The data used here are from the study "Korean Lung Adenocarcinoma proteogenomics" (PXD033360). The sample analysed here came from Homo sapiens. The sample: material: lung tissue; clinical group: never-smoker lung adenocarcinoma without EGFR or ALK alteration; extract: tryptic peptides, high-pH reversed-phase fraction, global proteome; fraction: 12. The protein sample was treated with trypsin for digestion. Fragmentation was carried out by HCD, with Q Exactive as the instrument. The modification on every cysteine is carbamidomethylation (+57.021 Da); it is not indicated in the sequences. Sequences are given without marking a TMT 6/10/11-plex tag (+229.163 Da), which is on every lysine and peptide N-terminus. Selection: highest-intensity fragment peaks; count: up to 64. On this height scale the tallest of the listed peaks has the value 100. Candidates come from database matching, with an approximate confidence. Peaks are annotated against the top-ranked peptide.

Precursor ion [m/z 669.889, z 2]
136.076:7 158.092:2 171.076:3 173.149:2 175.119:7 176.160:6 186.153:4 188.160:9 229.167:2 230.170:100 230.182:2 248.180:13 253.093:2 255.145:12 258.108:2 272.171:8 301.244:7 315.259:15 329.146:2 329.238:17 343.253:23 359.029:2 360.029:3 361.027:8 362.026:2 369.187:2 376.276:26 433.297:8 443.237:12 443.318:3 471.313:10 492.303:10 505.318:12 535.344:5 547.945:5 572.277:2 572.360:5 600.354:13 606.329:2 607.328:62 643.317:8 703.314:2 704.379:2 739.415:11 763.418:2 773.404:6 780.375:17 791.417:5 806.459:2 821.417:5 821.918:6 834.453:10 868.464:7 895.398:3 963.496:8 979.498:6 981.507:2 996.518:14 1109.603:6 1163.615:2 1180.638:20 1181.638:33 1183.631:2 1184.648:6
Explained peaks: [(376.276, "y1 +K"), (505.318, "y2 +E"), (739.415, "y4 +AY"), (868.464, "y5 +E"), (996.518, "y6 +Q"), (343.253, "b1 +I"), (471.313, "b2 +Q"), (600.354, "b3 +E"), (834.453, "b5 +AY"), (963.496, "b6 +E"), (979.498, "y6-NH3"), (315.259, "a1"), (443.318, "a2"), (572.360, "a3"), (806.459, "a5"), (329.146, "int(QEA)"), (136.076, "Imm-Y"), (230.170, "cleaved tag")]
Best hit: IQEAYEK - fairly high
Modified residues: only the fixed ones | Elemental formula: C55[13C]8H101N11[15N]2O18 | Bonds covered: 5 of 6 | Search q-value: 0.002 | Neutral mass: 1337.763 Da | Order not fixed by the main ion series: A4-Y5